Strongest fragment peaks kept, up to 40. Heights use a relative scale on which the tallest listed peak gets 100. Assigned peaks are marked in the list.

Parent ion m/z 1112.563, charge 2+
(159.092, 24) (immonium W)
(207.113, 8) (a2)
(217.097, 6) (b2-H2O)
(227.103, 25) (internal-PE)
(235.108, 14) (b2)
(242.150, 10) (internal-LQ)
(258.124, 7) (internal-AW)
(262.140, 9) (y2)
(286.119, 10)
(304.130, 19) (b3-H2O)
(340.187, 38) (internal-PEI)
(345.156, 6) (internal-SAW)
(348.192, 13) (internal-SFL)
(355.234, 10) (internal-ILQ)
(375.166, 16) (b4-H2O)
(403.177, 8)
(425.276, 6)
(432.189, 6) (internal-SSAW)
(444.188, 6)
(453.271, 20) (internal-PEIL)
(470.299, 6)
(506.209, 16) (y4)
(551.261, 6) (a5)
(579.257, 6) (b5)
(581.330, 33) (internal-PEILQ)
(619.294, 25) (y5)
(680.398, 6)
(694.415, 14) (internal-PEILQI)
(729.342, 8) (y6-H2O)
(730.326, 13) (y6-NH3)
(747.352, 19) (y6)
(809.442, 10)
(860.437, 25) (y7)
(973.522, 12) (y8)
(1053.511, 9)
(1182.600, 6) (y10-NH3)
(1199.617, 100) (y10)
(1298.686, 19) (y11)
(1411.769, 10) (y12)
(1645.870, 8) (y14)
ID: FSSAWSFLVPEILQIDEDK (confidence 99%)
Modifications: none
Molecular formula: C104H154N22O32
Monoisotopic mass: 2223.1100 Da
Share of listed intensity explained: 90%
Organism: Staphylococcus aureus
Precursor neutral mass: 2223.111 Da
Residues whose order the peaks leave open: F1-S2, S3-W5, S6-F7, P10-E11, D16-E17, D18-K19

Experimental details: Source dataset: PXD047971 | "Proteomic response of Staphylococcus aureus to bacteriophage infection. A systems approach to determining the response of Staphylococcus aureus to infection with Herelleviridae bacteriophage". The biological source of the sample is Staphylococcus aureus. Recorded for this sample: strain: SA191REV (sequence type 239); material: cells; medium: LB. The digesting enzyme was trypsin. Recorded on Q Exactive HF.